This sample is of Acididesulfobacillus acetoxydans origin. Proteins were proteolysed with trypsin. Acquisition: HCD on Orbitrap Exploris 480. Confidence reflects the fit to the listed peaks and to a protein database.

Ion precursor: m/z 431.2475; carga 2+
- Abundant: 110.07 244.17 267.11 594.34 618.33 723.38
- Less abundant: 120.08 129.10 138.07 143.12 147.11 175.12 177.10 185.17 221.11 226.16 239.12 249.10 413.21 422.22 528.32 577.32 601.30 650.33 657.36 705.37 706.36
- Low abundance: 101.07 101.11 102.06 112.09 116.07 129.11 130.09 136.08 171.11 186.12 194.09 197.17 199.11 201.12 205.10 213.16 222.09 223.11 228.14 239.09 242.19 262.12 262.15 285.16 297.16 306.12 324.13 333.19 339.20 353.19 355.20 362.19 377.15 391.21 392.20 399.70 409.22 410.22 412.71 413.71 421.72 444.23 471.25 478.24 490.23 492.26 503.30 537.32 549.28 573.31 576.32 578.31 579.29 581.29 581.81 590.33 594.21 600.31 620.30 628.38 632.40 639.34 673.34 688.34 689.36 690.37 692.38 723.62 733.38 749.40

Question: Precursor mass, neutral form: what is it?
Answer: Take the m/z, subtract 1.00728, multiply what remains by 2, and you get 860.480 Da.

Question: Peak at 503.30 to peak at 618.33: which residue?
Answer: Taking the difference yields 115.03, in agreement with aspartate (D), residue mass 115.03.

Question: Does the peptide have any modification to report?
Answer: Modifications to report: none.

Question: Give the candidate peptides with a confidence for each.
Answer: KLNFDPK
Assignment confidence: fairly confident

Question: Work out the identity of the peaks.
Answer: 101.11 (a(1)), 120.08 (imm F), 129.10 (y(1)-H2O), 130.09 (y(1)-NH3), 147.11 (y(1)), 226.16 (y(2)-H2O), 242.19 (b(2)), 244.17 (y(2)), 339.20 (b(3)-NH3), 377.15 (NFD internal), 490.23 (LNFD internal), 503.30 (b(4)), 590.33 (a(5)), 600.31 (b(5)-H2O), 601.30 (b(5)-NH3), 618.33 (b(5)), 620.30 (y(5)), 733.38 (y(6))
Probable co-eluting peptide: LVTGGPYR, charge 2, m/z 431.75; its peaks: 175.12 (y(1)), 213.16 (b(2)), 492.26 (y(4)), 549.28 (y(5)), 650.33 (y(6)), 749.40 (y(7))